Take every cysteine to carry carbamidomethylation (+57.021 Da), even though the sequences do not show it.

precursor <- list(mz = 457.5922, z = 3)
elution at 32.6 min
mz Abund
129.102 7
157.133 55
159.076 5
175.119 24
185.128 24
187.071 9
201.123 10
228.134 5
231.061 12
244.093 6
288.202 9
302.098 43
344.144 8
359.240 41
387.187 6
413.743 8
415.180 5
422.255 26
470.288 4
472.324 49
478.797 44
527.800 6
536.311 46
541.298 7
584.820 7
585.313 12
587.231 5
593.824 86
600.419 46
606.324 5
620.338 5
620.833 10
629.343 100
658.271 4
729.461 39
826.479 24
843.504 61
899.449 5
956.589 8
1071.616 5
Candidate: LADDLNEKIALR, confident
Elemental formula: C59H103N17O20
Calculated monoisotopic mass: 1369.7565 Da
Bonds covered: 11 of 11
Order not shown by the fragments: none
Ion assignments: {"157.133": "a2", "159.076": "AD-CO internal", "175.119": "y1", "185.128": "b2", "187.071": "AD internal", "228.134": "LN internal", "231.061": "DD internal", "244.093": "NE internal", "288.202": "y2", "302.098": "ADD internal", "344.144": "DDL internal", "359.240": "y3", "387.187": "a4", "413.743": "y7-NH3(2+)", "415.180": "b4", "422.255": "y7(2+)", "470.288": "y8-NH3(2+)", "472.324": "y4", "478.797": "y8(2+)", "527.800": "y9-NH3(2+)", "536.311": "y9(2+)", "584.820": "y10-H2O(2+)", "585.313": "y10-NH3(2+)", "593.824": "y10(2+)", "600.419": "y5", "620.338": "y11-H2O(2+)", "620.833": "y11-NH3(2+)", "629.343": "y11(2+)", "729.461": "y6", "826.479": "y7-NH3", "843.504": "y7", "899.449": "b8", "956.589": "y8", "1071.616": "y9"}

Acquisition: Experimental condition: run type: standard. Fragmented by HCD. These are synthetic peptides, not a digest.